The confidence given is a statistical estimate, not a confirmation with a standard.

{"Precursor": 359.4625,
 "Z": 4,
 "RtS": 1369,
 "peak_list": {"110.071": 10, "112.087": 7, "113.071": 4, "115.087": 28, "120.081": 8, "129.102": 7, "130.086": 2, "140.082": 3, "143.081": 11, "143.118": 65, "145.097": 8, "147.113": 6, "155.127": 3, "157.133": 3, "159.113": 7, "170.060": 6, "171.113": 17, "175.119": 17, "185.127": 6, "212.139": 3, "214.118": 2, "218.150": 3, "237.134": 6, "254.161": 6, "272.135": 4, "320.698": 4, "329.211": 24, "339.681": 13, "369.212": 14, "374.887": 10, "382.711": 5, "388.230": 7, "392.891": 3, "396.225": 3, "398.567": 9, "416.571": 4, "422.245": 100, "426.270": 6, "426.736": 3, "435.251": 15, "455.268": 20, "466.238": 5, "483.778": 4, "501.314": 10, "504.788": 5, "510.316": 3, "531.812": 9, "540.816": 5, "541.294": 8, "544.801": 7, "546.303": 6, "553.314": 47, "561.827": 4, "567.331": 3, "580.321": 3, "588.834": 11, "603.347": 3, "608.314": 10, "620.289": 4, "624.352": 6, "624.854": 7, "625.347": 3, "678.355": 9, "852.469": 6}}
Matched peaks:
imm(R-NH3): 112.087
internal AA-CO: 115.087
internal AA: 143.081
a2: 143.118
b2: 171.113
y1: 175.119
internal VN: 214.118
internal PR: 254.161
y2-NH3: 272.135
y5-NH3++: 320.698
y5++: 329.211
y9+++: 374.887
y3: 388.230
y10+++: 398.567
y11+++: 422.245
y7-NH3++: 426.736
y7++: 435.251
y12+++: 455.268
internal PRPD: 466.238
y4: 501.314
y8-NH3++: 504.788
y9-NH3++: 553.314
y9++: 561.827
y10-NH3++: 588.834
y11-NH3++: 624.352
y11-NH3++ isotope: 624.854
y7-NH3: 852.469
Peptide: AVAAPRPDRLVNR - 0.99
Elemental formula: C61H107N23O17 | Error: -0.4 ppm | Backbone bonds with an ion: 9 of 12 | Source protein: Cold shock domain-containing protein E1 (CSDE1, O75534) | Taxon: Homo sapiens | Measured neutral mass: 1433.821 Da

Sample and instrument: Organism(s): Homo sapiens. The sample: strain: HEK293; material: cells; extract: total proteome; method: SILAC labelling; fraction: 03. Digestion of the proteins employed trypsin. Fragmentation by HCD.